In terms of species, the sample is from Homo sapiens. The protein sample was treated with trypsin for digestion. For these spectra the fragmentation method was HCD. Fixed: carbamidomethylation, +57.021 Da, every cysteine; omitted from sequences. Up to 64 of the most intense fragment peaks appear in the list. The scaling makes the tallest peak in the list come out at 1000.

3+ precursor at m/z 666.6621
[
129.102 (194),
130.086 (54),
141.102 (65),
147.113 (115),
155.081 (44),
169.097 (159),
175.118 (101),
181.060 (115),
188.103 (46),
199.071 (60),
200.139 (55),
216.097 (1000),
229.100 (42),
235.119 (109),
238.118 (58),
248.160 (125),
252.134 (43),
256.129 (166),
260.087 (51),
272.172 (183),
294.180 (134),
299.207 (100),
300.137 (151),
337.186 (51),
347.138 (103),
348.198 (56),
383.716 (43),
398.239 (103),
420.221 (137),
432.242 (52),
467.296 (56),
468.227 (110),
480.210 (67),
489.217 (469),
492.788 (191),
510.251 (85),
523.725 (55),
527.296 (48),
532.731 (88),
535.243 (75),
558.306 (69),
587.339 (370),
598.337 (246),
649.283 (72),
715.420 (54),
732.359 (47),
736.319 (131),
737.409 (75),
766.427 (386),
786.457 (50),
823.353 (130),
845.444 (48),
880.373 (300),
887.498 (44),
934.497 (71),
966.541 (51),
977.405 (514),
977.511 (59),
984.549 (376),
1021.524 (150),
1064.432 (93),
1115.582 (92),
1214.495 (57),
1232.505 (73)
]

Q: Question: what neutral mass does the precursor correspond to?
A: Result 1996.964 Da; calc: (m/z − 1.00728) × 3.

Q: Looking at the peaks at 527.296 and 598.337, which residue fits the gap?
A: Gap 71.041: alanine (A), residue mass 71.037.

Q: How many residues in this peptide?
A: The peptide is 21 residues long.

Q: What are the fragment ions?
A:
ion	m/z
y(1)	175.118
y(4)	420.221
y(5)	535.243
y(6)	649.283
y(7)	736.319
y(8)	823.353
y(9)	880.373
y(10)²⁺	489.217
y(11)²⁺	532.731
b(2)	200.139
b(3)	299.207
b(5)	527.296
b(6)	598.337
b(7)²⁺	348.198
b(8)	766.427
b(8)²⁺	383.716
b(9)²⁺	432.242
b(16)²⁺	732.359
y(10)-H2O²⁺	480.210
y(11)-H2O²⁺	523.725
b(3)-H2O²⁺	141.102
int PAS-H2O	238.118
int PAS	256.129
int PMA	300.137
int APAP	337.186
int PMAPA	468.227

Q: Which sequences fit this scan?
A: KAVPMAPAPASPGSSNDSSAR
How sure: 99%

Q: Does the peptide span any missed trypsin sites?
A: Count: 1. Location: after K1.

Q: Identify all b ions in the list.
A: b2, b3, b5, b6, b7, b8, b9 and b16.